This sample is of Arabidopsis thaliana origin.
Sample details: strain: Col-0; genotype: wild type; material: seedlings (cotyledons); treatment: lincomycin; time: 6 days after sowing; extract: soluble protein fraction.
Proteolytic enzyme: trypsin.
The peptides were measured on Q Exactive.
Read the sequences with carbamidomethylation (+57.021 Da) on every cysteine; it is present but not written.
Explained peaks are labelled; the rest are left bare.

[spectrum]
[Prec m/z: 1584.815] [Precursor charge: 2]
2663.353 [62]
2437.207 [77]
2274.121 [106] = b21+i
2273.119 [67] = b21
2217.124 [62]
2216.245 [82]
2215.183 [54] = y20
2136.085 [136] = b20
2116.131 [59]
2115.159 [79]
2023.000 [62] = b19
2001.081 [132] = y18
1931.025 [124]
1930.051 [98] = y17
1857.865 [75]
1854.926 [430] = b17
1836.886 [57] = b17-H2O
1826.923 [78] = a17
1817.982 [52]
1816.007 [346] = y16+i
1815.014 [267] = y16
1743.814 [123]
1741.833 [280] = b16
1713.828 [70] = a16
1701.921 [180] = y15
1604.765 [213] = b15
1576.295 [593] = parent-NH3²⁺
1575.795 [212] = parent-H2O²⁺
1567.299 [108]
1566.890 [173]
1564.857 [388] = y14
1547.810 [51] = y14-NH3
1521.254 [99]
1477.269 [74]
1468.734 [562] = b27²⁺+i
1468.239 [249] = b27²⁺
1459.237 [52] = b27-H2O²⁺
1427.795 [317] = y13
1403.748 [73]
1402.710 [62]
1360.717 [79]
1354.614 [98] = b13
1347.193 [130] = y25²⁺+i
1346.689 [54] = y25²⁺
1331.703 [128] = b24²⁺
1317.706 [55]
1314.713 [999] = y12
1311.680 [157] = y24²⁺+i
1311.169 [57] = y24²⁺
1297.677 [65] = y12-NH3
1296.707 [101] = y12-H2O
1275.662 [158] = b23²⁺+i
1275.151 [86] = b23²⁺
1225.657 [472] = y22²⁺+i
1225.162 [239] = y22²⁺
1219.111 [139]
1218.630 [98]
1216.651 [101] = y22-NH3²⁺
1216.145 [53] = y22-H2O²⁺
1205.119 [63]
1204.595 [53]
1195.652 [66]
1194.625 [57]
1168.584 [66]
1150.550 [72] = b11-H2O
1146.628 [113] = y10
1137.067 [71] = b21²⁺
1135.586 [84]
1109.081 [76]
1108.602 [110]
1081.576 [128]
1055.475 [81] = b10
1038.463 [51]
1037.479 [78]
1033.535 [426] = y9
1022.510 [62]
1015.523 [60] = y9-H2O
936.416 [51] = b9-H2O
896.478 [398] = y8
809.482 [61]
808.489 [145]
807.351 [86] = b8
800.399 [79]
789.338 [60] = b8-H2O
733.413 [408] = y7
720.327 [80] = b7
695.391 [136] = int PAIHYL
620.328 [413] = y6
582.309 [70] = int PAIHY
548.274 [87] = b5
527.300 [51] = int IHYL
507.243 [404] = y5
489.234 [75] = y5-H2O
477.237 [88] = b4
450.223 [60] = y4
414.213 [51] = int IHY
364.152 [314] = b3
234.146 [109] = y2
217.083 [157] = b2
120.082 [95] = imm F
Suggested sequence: SEFLAGDSFTLADLHHLPAIHYLLGTDSK (confidence 99%)
PTMs: none | Calculated monoisotopic mass: 3167.5928 Da | Share of listed intensity explained: 80% | Cleavages seen: 23 of 28 | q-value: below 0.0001 | Neutral mass: 3167.615 Da